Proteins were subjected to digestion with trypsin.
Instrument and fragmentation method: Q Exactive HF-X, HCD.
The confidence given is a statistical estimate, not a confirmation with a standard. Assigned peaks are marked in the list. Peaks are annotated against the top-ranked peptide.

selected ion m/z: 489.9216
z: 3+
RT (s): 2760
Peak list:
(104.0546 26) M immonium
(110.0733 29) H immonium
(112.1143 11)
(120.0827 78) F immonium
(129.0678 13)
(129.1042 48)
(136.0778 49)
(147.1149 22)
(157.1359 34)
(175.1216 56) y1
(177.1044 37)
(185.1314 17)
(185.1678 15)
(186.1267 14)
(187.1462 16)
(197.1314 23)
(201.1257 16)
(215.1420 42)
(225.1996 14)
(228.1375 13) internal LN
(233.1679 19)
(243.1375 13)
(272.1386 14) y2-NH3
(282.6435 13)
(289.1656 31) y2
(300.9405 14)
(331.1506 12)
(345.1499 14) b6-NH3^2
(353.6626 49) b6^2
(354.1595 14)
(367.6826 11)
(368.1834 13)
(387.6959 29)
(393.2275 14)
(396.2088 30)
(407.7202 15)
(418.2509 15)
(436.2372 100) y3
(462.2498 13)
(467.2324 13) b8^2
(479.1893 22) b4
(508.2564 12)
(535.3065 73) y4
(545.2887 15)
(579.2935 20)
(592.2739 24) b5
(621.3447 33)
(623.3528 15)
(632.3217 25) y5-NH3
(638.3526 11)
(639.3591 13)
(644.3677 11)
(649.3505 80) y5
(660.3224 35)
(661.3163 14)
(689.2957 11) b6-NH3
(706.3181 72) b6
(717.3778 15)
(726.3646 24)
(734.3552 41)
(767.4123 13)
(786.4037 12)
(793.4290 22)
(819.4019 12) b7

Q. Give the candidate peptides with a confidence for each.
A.
1. M[+15.9949]GHHLNINVFNR (98%)